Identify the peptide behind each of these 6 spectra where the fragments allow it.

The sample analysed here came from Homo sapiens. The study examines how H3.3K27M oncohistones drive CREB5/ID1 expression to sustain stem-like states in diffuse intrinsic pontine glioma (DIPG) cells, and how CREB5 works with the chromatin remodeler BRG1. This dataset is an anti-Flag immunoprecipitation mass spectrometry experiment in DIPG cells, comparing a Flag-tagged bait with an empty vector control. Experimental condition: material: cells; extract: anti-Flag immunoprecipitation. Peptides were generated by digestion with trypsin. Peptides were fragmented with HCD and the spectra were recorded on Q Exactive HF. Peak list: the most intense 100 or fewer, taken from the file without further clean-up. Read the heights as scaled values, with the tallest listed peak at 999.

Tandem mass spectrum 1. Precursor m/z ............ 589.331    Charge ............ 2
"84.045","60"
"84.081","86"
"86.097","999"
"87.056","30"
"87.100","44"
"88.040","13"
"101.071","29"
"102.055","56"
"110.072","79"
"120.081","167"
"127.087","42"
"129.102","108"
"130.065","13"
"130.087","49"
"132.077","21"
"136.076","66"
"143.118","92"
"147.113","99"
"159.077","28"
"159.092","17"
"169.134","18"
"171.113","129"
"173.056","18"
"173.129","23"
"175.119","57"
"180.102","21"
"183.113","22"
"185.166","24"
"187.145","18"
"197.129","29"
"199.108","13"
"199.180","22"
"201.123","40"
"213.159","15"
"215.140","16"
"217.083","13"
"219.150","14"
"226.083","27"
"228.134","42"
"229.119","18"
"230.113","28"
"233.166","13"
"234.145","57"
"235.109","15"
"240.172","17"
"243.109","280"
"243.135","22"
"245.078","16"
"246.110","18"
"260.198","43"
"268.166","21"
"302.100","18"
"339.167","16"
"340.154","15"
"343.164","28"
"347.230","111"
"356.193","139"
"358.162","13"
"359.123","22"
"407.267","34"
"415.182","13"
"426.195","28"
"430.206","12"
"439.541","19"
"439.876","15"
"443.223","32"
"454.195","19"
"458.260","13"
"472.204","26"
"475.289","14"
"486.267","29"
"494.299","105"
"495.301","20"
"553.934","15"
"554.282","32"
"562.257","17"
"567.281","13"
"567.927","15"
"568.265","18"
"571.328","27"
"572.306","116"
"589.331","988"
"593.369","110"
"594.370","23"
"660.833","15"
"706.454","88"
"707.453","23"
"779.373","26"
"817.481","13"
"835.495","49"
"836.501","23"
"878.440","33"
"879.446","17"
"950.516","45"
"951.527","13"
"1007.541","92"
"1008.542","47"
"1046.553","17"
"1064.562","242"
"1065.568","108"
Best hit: LGGN[+0.9840]EIVSFLK
Reliability: 99%
PTMs: deamidation on N4
Observed mass: 1176.647 Da
Marked peaks:
* 84.05 = immonium E-H2O
* 84.08 = immonium K-NH3
* 86.10 = immonium L/I
* 87.10 = immonium L/I+i
* 102.06 = immonium E
* 120.08 = immonium F
* 129.10 = y1-H2O
* 130.09 = y1-NH3
* 143.12 = a2
* 147.11 = y1
* 171.11 = b2
* 173.06 = int. GN[+0.9840]
* 185.17 = int. IV-CO
* 213.16 = int. IV
* 215.14 = int. EI-CO
* 217.08 = int. N[+0.9840]E-CO
* 228.13 = b3
* 235.11 = int. SF
* 243.14 = int. EI
* 245.08 = int. N[+0.9840]E
* 260.20 = y2
* 302.10 = int. GN[+0.9840]E
* 340.15 = int. N[+0.9840]EI-H2O
* 343.16 = b4
* 358.16 = int. N[+0.9840]EI
* 359.12 = int. GGN[+0.9840]E
* 407.27 = y3
* 415.18 = int. GN[+0.9840]EI
* 454.20 = b5-H2O
* 472.20 = b5
* 494.30 = y4
* 495.30 = y4+i
* 567.28 = b6-H2O
* 568.27 = b6-NH3
* 589.33 = parent^2
* 593.37 = y5
* 594.37 = y5+i
* 706.45 = y6
* 707.45 = y6+i
* 817.48 = y7-H2O
* 835.50 = y7
* 836.50 = y7+i
* 950.52 = y8
* 951.53 = y8+i
* 1007.54 = y9
* 1008.54 = y9+i
* 1046.55 = y10-H2O
* 1064.56 = y10
* 1065.57 = y10+i

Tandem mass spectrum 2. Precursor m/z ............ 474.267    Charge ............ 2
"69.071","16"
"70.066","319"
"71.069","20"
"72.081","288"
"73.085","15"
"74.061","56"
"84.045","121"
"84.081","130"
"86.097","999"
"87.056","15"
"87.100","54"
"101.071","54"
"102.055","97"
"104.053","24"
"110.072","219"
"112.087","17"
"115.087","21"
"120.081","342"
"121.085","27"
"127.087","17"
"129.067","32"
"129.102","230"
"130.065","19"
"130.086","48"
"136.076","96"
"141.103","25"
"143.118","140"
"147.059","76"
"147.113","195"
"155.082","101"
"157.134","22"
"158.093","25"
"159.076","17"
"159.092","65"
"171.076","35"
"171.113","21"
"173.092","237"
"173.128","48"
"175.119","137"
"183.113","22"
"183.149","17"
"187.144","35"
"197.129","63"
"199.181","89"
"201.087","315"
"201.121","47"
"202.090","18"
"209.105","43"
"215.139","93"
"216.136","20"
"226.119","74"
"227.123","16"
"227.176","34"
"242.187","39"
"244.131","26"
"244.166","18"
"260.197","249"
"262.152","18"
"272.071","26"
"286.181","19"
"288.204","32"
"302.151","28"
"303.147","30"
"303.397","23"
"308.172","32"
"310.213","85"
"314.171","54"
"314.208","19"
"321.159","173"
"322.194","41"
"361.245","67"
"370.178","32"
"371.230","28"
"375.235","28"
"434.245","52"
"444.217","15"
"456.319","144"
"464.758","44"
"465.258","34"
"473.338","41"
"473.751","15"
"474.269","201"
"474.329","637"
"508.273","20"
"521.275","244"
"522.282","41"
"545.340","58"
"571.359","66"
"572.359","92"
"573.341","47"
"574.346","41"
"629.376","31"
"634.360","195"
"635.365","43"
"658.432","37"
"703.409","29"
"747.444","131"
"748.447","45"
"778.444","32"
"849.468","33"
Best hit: AEIISLC[+71.0371]K
Reliability: 90%
PTMs: propionamide on C7
Observed mass: 946.519 Da
Marked peaks:
* 84.05 = immonium E-H2O
* 84.08 = immonium K-NH3
* 86.10 = immonium L/I
* 87.10 = immonium L/I+i
* 102.06 = immonium E
* 129.10 = y1-H2O
* 130.09 = y1-NH3
* 147.11 = y1
* 173.09 = a2
* 201.09 = b2
* 202.09 = b2+i
* 303.15 = y2-H2O
* 314.17 = b3
* 314.21 = int. IIS
* 321.16 = y2
* 434.25 = y3
* 474.27 = parent^2
* 521.28 = y4
* 522.28 = y4+i
* 634.36 = y5
* 635.37 = y5+i
* 747.44 = y6
* 748.45 = y6+i

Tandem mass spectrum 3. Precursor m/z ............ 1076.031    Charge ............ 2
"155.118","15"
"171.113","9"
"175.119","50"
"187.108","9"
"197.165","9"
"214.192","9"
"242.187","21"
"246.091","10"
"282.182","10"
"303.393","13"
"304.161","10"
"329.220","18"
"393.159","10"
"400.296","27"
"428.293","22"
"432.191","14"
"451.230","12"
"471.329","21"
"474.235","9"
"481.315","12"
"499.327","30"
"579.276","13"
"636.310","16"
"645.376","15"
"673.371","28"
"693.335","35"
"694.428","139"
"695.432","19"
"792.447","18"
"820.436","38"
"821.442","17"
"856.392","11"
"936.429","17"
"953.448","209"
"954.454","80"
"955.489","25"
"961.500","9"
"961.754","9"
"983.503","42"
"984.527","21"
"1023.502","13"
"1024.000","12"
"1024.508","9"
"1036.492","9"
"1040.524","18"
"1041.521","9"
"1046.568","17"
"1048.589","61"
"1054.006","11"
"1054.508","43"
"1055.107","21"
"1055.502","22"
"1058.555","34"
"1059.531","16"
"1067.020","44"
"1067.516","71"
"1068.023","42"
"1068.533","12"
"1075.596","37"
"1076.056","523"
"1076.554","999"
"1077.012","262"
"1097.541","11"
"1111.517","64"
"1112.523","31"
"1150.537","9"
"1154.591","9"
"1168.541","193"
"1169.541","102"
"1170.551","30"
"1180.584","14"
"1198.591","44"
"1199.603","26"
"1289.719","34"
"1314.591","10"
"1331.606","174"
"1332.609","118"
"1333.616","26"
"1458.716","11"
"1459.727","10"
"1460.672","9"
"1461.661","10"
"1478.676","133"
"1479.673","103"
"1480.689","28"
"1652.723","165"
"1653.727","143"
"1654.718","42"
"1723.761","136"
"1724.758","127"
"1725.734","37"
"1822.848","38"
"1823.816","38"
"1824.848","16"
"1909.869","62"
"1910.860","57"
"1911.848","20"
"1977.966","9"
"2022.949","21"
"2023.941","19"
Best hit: KLSVAC[+71.0371]FYGGTPYGGQFER
Reliability: 90%
PTMs: propionamide on C6
Observed mass: 2150.047 Da
Marked peaks:
* 171.11 = int. VA
* 175.12 = y1
* 187.11 = int. SV
* 214.19 = a2
* 242.19 = b2
* 246.09 = int. AC[+71.0371]
* 304.16 = y2
* 329.22 = b3
* 393.16 = int. AC[+71.0371]F
* 428.29 = b4
* 432.19 = int. SVAC[+71.0371]
* 451.23 = y3
* 471.33 = a5
* 481.32 = b5-H2O
* 499.33 = b5
* 636.31 = y5
* 645.38 = a6
* 673.37 = b6
* 693.34 = y6
* 792.45 = a7
* 820.44 = b7
* 821.44 = b7+i
* 856.39 = y7
* 936.43 = y8-NH3
* 953.45 = y8
* 954.45 = y8+i
* 983.50 = b8
* 1023.50 = b9-NH3
* 1024.51 = b9-NH3+i
* 1036.49 = y9-H2O
* 1040.52 = b9
* 1041.52 = b9+i
* 1054.51 = y9
* 1055.50 = y9+i
* 1067.02 = parent-H2O^2
* 1067.52 = parent-NH3^2
* 1068.02 = parent-NH3^2+i
* 1068.53 = parent-NH3^2+2i
* 1097.54 = b10
* 1111.52 = y10
* 1112.52 = y10+i
* 1150.54 = y11-H2O
* 1168.54 = y11
* 1169.54 = y11+i
* 1170.55 = y11+2i
* 1180.58 = b11-H2O
* 1198.59 = b11
* 1199.60 = b11+i
* 1314.59 = y12-NH3
* 1331.61 = y12
* 1332.61 = y12+i
* 1333.62 = y12+2i
* 1458.72 = b13
* 1459.73 = b13+i
* 1460.67 = y13-H2O
* 1461.66 = y13-NH3
* 1478.68 = y13
* 1479.67 = y13+i
* 1480.69 = y13+2i
* 1652.72 = y14
* 1653.73 = y14+i
* 1654.72 = y14+2i
* 1723.76 = y15
* 1724.76 = y15+i
* 1822.85 = y16
* 1909.87 = y17
* 1910.86 = y17+i
* 1911.85 = y17+2i
* 2022.95 = y18
* 2023.94 = y18+i

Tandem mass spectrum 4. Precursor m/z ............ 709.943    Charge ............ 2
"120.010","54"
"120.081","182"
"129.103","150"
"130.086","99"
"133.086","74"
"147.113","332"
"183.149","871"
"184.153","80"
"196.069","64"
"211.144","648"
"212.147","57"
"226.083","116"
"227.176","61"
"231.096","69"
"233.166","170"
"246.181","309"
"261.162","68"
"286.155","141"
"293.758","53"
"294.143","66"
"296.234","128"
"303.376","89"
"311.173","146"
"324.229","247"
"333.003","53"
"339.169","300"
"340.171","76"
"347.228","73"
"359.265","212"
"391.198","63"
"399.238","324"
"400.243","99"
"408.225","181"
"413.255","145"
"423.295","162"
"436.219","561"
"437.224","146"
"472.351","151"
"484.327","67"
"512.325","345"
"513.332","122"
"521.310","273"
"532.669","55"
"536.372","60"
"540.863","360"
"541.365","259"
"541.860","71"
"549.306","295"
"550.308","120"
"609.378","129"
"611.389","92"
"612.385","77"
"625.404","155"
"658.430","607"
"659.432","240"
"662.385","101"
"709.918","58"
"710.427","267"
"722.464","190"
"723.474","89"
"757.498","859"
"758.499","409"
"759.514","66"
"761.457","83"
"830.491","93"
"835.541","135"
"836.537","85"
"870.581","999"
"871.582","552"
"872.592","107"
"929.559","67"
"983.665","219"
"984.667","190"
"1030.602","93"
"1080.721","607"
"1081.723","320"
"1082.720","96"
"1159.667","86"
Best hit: [-18.0106]-ENLPLIVWLLVK
Reliability: 75%
Alternative assignments: another sequence or form 25%
Observed mass: 1417.871 Da
Marked peaks:
* 129.10 = y1-H2O
* 130.09 = y1-NH3
* 147.11 = y1
* 183.15 = int. LP-CO
* 184.15 = int. LP-CO+i
* 211.14 = int. LP
* 212.15 = int. LP+i
* 226.08 = b2
* 227.18 = int. LI
* 246.18 = y2
* 286.16 = int. VW
* 311.17 = a3
* 324.23 = int. LPL
* 339.17 = b3
* 340.17 = b3+i
* 359.27 = y3
* 399.24 = int. IVW
* 400.24 = int. IVW+i
* 408.23 = a4
* 413.26 = int. WLL
* 423.30 = int. PLIV
* 436.22 = b4
* 437.22 = b4+i
* 472.35 = y4
* 512.33 = int. LIVW
* 513.33 = int. LIVW+i
* 521.31 = a5
* 540.86 = y9^2
* 541.37 = y9^2+i
* 549.31 = b5
* 550.31 = b5+i
* 609.38 = int. PLIVW
* 658.43 = y5
* 659.43 = y5+i
* 662.39 = b6
* 722.46 = int. PLIVWL
* 757.50 = y6
* 758.50 = y6+i
* 761.46 = b7
* 870.58 = y7
* 871.58 = y7+i
* 872.59 = y7+2i
* 983.67 = y8
* 984.67 = y8+i
* 1080.72 = y9
* 1081.72 = y9+i
* 1082.72 = y9+2i

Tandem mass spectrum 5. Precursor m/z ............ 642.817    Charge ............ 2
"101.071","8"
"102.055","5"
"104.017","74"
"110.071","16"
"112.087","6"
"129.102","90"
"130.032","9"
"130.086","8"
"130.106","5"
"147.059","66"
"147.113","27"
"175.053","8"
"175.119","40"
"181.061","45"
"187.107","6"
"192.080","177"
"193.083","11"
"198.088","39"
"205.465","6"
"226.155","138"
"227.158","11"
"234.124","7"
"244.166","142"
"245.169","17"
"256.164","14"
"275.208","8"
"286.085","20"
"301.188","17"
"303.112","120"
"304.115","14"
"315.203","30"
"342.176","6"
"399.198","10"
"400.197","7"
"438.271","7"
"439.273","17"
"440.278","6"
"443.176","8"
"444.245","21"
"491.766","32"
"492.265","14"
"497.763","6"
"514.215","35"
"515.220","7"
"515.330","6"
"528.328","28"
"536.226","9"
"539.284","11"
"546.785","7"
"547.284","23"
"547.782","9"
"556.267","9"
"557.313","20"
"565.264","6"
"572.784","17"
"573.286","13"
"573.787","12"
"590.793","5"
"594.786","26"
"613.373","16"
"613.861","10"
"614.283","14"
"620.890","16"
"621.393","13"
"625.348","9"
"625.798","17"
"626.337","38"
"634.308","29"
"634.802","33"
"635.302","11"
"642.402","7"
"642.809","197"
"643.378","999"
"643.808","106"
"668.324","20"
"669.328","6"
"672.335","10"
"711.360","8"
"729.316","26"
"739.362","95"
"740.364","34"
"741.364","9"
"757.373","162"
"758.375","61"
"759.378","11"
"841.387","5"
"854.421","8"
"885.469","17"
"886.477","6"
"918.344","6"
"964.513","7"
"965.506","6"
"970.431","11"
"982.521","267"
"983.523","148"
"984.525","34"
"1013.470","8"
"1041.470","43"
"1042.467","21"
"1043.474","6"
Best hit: C[+71.0371]QPKPSEEAPK
Reliability: 75%
Alternative assignments: another sequence or form 25%
Observed mass: 1283.619 Da
Marked peaks:
* 101.07 = immonium Q
* 102.06 = immonium E
* 129.10 = y1-H2O
* 130.09 = y1-NH3
* 130.11 = y1-H2O+i
* 147.06 = a1
* 147.11 = y1
* 226.16 = y2-H2O
* 227.16 = y2-H2O+i
* 244.17 = y2
* 245.17 = y2+i
* 286.09 = b2-NH3
* 303.11 = b2
* 304.12 = b2+i
* 315.20 = y3
* 443.18 = int. PSEE
* 444.25 = y4
* 491.77 = y9^2
* 492.27 = y9^2+i
* 514.22 = int. PSEEA
* 515.22 = int. PSEEA+i
* 539.28 = int. PKPSE
* 546.79 = y10-H2O^2
* 547.28 = y10-NH3^2
* 547.78 = y10-NH3^2+i
* 556.27 = y5-NH3
* 634.31 = parent-NH3^2
* 668.32 = int. PKPSEE
* 669.33 = int. PKPSEE+i
* 739.36 = y7-H2O
* 740.36 = y7-H2O+i
* 741.36 = y7-H2O+2i
* 757.37 = y7
* 758.38 = y7+i
* 759.38 = y7+2i
* 841.39 = b7
* 885.47 = y8
* 886.48 = y8+i
* 964.51 = y9-H2O
* 970.43 = b8
* 982.52 = y9
* 983.52 = y9+i
* 984.53 = y9+2i
* 1013.47 = a9
* 1041.47 = b9
* 1042.47 = b9+i
* 1043.47 = b9+2i

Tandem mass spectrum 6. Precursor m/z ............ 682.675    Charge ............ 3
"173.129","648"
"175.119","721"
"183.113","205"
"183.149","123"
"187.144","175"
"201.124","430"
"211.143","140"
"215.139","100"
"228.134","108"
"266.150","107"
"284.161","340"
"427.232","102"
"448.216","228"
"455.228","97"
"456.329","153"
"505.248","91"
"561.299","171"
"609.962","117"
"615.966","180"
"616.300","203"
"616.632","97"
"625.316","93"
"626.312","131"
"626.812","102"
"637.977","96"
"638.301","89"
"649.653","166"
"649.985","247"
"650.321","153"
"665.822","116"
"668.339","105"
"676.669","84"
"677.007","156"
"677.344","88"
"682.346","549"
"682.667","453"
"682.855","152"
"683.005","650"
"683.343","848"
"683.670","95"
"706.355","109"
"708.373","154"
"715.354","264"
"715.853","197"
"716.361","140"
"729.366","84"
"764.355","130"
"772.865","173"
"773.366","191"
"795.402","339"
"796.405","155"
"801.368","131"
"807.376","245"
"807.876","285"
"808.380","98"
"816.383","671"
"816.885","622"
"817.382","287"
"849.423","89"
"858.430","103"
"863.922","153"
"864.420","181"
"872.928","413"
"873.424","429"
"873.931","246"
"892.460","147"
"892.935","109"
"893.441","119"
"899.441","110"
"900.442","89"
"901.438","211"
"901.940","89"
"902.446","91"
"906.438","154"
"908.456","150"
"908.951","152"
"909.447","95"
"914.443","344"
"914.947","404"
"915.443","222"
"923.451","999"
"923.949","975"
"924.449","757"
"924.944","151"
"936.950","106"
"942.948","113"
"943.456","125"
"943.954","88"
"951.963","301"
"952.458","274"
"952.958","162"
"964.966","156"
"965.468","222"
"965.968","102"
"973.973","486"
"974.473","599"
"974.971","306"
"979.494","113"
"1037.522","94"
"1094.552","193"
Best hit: no confident match
Observed mass: 2045.003 Da